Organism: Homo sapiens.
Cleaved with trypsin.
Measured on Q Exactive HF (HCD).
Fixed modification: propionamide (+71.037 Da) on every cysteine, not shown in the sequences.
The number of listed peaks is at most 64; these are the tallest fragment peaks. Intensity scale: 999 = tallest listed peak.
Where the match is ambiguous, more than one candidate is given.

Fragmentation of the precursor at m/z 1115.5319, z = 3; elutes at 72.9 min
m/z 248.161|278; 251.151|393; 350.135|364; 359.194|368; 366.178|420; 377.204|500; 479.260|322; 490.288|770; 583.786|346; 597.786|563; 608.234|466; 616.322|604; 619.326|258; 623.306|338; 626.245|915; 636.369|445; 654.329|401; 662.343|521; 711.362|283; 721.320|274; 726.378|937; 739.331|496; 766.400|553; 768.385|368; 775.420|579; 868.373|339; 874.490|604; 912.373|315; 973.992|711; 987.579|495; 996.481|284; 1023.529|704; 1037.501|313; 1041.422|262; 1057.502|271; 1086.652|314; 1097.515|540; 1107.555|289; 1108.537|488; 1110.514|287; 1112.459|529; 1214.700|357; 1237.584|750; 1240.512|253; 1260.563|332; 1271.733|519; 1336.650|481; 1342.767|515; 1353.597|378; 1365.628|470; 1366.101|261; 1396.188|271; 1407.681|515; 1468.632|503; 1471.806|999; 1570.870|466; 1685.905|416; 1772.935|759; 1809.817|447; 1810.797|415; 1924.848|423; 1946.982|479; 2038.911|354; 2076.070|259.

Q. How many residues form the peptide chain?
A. A total of 29 residues.

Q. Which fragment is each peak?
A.
mz,ion
251.151,b2
366.178,b3
479.260,b4
597.786,b10++
616.322,b5
623.306,y5
654.329,b11++
768.385,b13++
868.373,y15-NH3++
912.373,y7
996.481,b18++
1041.422,y8
1057.502,b9
1108.537,b20-NH3++
1112.459,y9
1240.512,y10
1353.597,y11
1468.632,y12
1809.817,y16
1924.848,y17

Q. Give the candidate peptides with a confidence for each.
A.
1. HIDIHPENTHILDGNAVDLQAECDAFEEK, firm

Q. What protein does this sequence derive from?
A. Glucosamine-6-phosphate deaminase 1 (GNPDA1, P46926), residues 96 to 124.

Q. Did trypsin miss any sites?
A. There are none.